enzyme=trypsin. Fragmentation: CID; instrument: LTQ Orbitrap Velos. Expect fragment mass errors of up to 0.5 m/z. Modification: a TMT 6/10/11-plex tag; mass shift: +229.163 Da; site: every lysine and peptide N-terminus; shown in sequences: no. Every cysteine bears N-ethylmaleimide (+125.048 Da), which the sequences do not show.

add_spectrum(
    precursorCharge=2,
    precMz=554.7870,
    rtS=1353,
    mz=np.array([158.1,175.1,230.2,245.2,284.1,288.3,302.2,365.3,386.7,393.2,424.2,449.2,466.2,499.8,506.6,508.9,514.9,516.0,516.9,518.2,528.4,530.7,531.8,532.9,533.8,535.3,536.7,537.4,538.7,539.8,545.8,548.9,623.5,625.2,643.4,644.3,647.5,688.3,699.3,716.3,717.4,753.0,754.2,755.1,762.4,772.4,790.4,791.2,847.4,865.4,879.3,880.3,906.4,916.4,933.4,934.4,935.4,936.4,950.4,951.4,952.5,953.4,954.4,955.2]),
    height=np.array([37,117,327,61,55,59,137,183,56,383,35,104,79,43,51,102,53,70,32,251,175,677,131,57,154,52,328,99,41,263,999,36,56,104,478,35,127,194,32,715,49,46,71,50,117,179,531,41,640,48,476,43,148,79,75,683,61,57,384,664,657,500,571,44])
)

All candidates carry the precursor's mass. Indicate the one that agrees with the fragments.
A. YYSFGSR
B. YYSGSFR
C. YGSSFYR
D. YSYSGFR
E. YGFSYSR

Answer: A
Series b and y, matched ions: 8 for A, 6 for B, 5 for C, 6 for D and 5 for E.

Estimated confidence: 98%
What each peak is: {"parent-H2O++": 545.8, "y6": 716.3, "b6": 934.4, "b5": 847.4, "b4": 790.4, "b3": 643.4, "b1": 393.2, "a1": 365.3, "b4-H2O": 772.4, "a2": 528.4, "a6": 906.4, "y3-NH3": 302.2, "a4": 762.4, "y1": 175.1, "y4-NH3": 449.2, "b3-H2O": 625.2, "y4": 466.2, "b6-H2O": 916.4, "y2-NH3": 245.2, "b6 iso1": 935.4, "y5-H2O": 535.3, "y6 iso1": 717.4, "b4 iso1": 791.2, "y1-NH3": 158.1, "b3 iso1": 644.3, "y6-NH3": 699.3}